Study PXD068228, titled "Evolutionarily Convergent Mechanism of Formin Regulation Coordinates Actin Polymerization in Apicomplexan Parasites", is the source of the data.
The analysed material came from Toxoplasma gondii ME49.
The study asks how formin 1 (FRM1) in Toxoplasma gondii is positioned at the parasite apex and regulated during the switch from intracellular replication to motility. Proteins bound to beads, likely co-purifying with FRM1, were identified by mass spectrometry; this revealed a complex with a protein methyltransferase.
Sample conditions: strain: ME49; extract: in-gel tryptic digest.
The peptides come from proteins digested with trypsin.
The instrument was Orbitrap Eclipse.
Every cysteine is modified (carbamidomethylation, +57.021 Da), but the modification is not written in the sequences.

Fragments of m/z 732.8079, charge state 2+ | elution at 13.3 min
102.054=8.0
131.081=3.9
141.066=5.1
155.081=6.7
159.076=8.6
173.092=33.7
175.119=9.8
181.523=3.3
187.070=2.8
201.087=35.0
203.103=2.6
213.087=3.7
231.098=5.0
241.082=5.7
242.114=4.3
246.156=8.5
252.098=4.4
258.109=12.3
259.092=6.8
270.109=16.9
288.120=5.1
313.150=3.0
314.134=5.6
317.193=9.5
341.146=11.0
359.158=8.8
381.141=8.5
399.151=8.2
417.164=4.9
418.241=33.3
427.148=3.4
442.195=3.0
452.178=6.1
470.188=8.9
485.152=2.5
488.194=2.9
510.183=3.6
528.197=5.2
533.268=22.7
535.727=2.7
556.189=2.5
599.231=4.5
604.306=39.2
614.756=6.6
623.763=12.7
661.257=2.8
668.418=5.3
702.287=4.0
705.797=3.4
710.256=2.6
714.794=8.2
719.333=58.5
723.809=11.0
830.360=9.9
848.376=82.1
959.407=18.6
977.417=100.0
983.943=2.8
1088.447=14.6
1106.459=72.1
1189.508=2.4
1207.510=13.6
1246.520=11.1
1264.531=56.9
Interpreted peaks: 175.119 = y1; 246.156 = y2; 317.193 = y3; 418.241 = y4; 533.268 = y5; 604.306 = y6; 719.333 = y7; 848.376 = y8; 977.417 = y9; 1106.459 = y10; 1207.510 = y11; 1264.531 = y12; 201.087 = b2; 258.109 = b3; 359.158 = b4; 488.194 = b5; 830.360 = y8-H2O; 959.407 = y9-H2O; 1088.447 = y10-H2O; 1189.508 = y11-H2O; 1246.520 = y12-H2O; 623.763 = y12-H2O++; 341.146 = b4-H2O; 470.188 = b5-H2O; 599.231 = b6-H2O; 173.092 = a2; 723.809 = precursor-H2O++; 131.081 = int. GT-CO; 141.066 = int. GT-H2O; 159.076 = int. GT; 187.070 = int. EG; 203.103 = int. TE-CO; 213.087 = int. TE-H2O; 231.098 = int. TE; 241.082 = int. EE-H2O; 259.092 = int. EE; 270.109 = int. EGT-H2O; 288.120 = int. EGT; 417.164 = int. EGTE; 102.054 = immonium E
Putative peptide: AEGTEEEDADTAAR
How sure: almost certain, 99%
Modified residues: none; Theoretical neutral mass: 1463.6012 Da; Matched intensity: 88%; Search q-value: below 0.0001; Protein: Transmembrane protein (TGME49_237015, S8ET88); Position in protein: 185-198